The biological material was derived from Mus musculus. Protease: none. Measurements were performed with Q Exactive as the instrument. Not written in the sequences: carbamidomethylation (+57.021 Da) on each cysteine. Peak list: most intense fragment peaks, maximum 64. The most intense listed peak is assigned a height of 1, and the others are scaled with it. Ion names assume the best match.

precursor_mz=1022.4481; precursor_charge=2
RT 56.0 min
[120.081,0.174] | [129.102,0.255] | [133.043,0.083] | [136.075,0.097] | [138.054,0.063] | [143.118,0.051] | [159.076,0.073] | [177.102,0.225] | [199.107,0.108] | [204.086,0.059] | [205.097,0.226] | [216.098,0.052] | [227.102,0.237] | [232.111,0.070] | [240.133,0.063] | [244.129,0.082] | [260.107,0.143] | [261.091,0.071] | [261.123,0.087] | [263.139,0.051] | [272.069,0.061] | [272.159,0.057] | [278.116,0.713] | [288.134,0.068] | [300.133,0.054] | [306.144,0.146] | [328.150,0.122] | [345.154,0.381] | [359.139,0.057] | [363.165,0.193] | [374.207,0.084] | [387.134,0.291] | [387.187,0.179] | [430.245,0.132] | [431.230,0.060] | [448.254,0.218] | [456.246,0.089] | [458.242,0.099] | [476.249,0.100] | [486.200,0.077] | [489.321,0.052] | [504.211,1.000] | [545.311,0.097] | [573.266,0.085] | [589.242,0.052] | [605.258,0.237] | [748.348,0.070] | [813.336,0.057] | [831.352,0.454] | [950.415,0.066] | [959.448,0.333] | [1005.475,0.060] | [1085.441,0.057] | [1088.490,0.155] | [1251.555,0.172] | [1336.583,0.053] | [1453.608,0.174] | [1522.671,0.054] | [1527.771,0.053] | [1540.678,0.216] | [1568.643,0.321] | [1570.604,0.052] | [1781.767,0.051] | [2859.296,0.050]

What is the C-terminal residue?
Valine (V)

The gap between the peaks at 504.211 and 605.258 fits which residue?
A residue mass of 101.048, that of threonine (T), matches the observed gap of 101.047.

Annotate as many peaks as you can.
ion	m/z
imm. F	120.081
imm. C(cam)	133.043
imm. Y	136.075
int TG	159.076
a2	177.102
int TP	199.107
b2	205.097
int PE	227.102
y2-18	260.107
int TGI	272.159
y2	278.116
b3-18	288.134
b3	306.144
int PET	328.150
b4-18	345.154
b4	363.165
int PEC	387.134
int TGID	387.187
a5	448.254
int KPET	456.246
b5-18	458.242
b5	476.249
y4-18	486.200
y4	504.211
b6-18	573.266
y5	605.258
y7-18	813.336
y7	831.352
y8	959.448
b10	1085.441
y9	1088.490
y10	1251.555
y12	1453.608
b14-18	1522.671
b14	1540.678
y13	1568.643

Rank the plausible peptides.
GFTGIDSDYEKPETPECV [near certain]

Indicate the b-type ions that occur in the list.
b2, b3, b4, b5, b10 and b14.